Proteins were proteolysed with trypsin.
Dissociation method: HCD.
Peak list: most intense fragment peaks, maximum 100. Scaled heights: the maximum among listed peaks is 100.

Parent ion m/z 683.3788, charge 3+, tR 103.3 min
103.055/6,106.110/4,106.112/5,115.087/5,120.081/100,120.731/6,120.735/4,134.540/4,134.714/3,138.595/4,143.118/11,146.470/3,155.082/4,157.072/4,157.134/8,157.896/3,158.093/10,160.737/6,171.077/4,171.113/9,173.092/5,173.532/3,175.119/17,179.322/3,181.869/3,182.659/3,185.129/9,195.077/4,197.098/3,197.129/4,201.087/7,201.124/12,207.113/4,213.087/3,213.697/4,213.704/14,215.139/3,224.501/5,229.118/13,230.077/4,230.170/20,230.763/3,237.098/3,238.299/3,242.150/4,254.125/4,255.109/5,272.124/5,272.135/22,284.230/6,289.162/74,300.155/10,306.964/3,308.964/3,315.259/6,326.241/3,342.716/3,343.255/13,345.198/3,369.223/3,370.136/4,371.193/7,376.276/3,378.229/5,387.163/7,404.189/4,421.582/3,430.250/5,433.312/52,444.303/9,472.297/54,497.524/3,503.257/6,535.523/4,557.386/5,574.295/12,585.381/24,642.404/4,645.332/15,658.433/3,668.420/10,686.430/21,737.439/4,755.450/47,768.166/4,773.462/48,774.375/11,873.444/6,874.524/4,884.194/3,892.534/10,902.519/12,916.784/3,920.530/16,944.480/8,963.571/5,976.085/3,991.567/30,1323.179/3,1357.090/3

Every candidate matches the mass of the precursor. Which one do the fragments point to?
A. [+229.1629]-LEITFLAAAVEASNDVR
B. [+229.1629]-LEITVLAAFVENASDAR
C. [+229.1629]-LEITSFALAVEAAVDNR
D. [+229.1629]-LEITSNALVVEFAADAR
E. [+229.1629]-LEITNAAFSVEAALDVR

C

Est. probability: 99%
Assigned peaks: 120.081: imm. F; 143.118: internal-AV-CO; 157.134: internal-AL-CO; 158.093: y1-NH3; 171.113: internal-AV; 173.092: internal-EA-CO; 175.119: y1; 185.129: internal-AL; 197.129: internal-IT-H2O; 201.087: internal-EA; 201.124: internal-VE-CO; 215.139: internal-IT; 229.118: internal-VE; 230.077: internal-DN; 230.170: tag ion; 242.150: internal-AAV; 272.124: internal-EAA; 272.135: y2-NH3; 289.162: y2; 300.155: internal-AVE; 315.259: a1; 343.255: b1; 371.193: internal-AVEA; 387.163: y3-NH3; 404.189: y3; 444.303: a2; 472.297: b2; 503.257: y4; 557.386: a3; 574.295: y5; 585.381: b3; 645.332: y6; 658.433: a4; 668.420: b4-H2O; 686.430: b4; 755.450: b5-H2O; 773.462: b5; 774.375: y7; 873.444: y8; 892.534: a6; 902.519: b6-H2O; 920.530: b6; 944.480: y9; 963.571: a7; 991.567: b7